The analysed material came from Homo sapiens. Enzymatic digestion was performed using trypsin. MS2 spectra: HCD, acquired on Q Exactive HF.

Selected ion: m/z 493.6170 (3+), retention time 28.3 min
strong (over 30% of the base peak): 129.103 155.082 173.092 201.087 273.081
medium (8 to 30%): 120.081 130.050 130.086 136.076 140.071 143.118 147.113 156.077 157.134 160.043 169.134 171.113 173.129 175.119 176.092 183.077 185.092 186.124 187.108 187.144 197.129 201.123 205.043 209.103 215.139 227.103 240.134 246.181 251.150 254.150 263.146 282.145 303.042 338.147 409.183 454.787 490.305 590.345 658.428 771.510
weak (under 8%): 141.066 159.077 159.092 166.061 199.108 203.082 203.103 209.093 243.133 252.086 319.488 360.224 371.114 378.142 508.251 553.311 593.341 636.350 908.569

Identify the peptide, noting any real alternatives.
#1 EAVAEAHLGKLNVK, 0.99

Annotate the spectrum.
y1-H2O = 129.103; y1-NH3 = 130.086; y1 = 147.113; a2 = 173.092; b2-H2O = 183.077; b2 = 201.087; y2 = 246.181; b3-H2O = 282.145; int(EAH) = 338.147; y3 = 360.224; int(AEAH) = 409.183; y8 2+ = 454.787; y9 2+ = 490.305; y11 2+ = 590.345; y6 = 658.428; y7 = 771.510; y8 = 908.569